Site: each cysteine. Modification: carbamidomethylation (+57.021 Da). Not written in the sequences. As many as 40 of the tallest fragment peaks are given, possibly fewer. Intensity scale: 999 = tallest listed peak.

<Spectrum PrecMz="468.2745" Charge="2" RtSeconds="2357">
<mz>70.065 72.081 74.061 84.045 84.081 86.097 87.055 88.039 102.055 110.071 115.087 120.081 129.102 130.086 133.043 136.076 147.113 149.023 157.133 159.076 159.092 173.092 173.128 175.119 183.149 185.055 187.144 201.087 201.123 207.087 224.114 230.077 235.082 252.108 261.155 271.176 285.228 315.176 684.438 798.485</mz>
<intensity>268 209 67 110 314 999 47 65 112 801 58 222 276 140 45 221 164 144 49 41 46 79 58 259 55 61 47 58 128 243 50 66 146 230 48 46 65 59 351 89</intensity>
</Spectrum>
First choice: HNPLSVLR
Match confidence: 90%
Mods: none; Molecular formula: C41H70N14O11; Theoretical neutral mass: 934.5348 Da; Precursor error: -0.4 ppm; Intensity explained: 56%; Bond coverage: 3 of 7; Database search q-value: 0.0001; Protein's organism: Schistosoma mansoni; Residues the ladder does not order: P3-L7
Assigned peaks:
y1 175.119
y6 684.438
y7 798.485
b2 252.108
y2-NH3 271.176
b2-NH3 235.082
a2 224.114
internal LS-CO 173.128
internal LS 201.123
imm(P) 70.065
imm(V) 72.081
imm(L/I) 86.097
imm(N) 87.055
imm(H) 110.071

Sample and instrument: The sample is from Schistosoma mansoni. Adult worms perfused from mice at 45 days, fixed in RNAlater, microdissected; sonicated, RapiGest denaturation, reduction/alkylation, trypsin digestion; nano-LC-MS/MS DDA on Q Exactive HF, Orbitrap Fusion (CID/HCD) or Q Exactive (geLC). The sample: material: male head; time: adult, 45 days after mouse infection; sex: male. Peptides were generated by digestion with trypsin.